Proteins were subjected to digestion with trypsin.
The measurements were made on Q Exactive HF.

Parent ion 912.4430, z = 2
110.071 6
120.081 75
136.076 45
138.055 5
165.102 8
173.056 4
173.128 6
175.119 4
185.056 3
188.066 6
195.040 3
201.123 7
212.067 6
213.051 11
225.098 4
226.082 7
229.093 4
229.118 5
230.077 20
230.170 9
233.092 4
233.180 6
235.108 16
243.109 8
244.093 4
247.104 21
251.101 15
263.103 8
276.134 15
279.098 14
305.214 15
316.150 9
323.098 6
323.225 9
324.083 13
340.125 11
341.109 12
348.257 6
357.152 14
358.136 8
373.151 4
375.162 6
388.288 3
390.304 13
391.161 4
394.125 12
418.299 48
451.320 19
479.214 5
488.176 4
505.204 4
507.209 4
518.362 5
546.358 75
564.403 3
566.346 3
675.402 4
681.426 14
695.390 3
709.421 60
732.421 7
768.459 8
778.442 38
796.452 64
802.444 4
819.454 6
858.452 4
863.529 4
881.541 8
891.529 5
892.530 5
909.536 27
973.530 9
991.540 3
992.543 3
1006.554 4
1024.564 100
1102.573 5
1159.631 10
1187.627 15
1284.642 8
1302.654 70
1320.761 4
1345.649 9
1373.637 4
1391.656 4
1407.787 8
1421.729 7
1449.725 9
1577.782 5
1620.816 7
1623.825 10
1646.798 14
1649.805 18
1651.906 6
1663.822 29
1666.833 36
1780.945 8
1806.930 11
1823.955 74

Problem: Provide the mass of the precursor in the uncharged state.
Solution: Mass (neutral) 1822.871 Da, computed as (m/z − 1.00728) × 2.

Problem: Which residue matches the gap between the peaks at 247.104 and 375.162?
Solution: Delta = 128.058; match: glutamine (Q) (residue mass 128.059).

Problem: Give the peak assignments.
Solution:
247.104 → y2 +NN
375.162 → y3 +Q
418.299 → b1 +(tmtpro)-L
546.358 → b2 +Q
709.421 → b3 +Y
796.452 → b4 +S
909.536 → b5 +L
1024.564 → b6 +D
1187.627 → b7 +Y
1302.654 → b8 +D
1449.725 → b9 +F
1577.782 → b10 +Q
229.093 → y2-18
230.077 → y2-17
357.152 → y3-18
358.136 → y3-17
505.204 → y4-17
778.442 → b4-18
891.529 → b5-18
1006.554 → b6-18
1284.642 → b8-18
390.304 → a1
518.362 → a2
681.426 → a3
768.459 → a4
881.541 → a5
1159.631 → a7
1421.729 → a9
173.128 → internal-SL-28
201.123 → internal-SL
229.118 → internal-LD
233.092 → internal-YS-18
235.108 → internal-DF-28
243.109 → internal-QN
251.101 → internal-YS
263.103 → internal-DF
276.134 → internal-FQ
279.098 → internal-DY
316.150 → internal-SLD
391.161 → internal-DFQ
394.125 → internal-DYD
479.214 → internal-YSLD
507.209 → internal-LDYD
120.081 → imm. F
136.076 → imm. Y
305.214 → intact tag

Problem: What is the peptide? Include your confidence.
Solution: (tmtpro)-LQYSLDYDFQNN
Certainty: very strong, 99%

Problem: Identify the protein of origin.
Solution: Synaptotagmin-1 (Syt1, P21707), residues 145 to 156.

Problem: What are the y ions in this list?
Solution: y2 and y3.

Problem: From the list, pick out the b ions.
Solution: b1, b2, b3, b4, b5, b6, b7, b8, b9 and b10.

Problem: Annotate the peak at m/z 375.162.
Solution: What appears at m/z 375.162 is y3, namely the last 3 residues (QNN), charge 1+.